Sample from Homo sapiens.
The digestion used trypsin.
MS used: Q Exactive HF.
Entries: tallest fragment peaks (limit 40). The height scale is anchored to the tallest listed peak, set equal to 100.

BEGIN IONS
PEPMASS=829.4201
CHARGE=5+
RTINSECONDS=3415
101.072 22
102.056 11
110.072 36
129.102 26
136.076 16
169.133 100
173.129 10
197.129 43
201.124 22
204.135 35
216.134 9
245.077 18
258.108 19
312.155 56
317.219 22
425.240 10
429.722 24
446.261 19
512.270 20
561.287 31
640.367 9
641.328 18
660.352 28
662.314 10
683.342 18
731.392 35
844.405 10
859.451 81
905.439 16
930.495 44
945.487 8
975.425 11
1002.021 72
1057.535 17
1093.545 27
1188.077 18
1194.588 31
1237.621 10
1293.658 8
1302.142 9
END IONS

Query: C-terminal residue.
Residue: lysine (K).

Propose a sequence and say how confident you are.
PVDLSKW[Dioxidation]SGPLSLQEVDEQPQHPLHVTYAGAAVDELGK (0.85)

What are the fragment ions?
204.135 = y2, 317.219 = y3, 446.261 = y4, 561.287 = y5, 660.352 = y6, 731.392 = y7, 859.451 = y9, 930.495 = y10, 1093.545 = y11, 1194.588 = y12, 1293.658 = y13, 1002.021 = y19++, 1188.077 = y22++, 1237.621 = y23++, 1302.142 = y24++, 197.129 = b2, 312.155 = b3, 425.240 = b4, 512.270 = b5, 640.367 = b6, 429.722 = b7++, 129.102 = y1-H2O, 1057.535 = y20-NH3++, 641.328 = b12-H2O++, 169.133 = a2, 173.129 = LS-CO internal, 201.124 = LS internal, 216.134 = SK internal, 245.077 = DE internal, 258.108 = QE internal, 101.072 = Q immonium, 102.056 = E immonium, 110.072 = H immonium, 136.076 = Y immonium

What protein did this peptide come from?
Phosphatidylethanolamine-binding protein 1 (PEBP1, P30086), residues 2 to 39.

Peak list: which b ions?
b2, b3, b4, b5, b6 and b7.

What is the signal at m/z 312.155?
m/z 312.155 = b3; the first 3 residues (PVD), charge 1+.

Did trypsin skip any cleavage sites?
Missed sites: 1, after K6.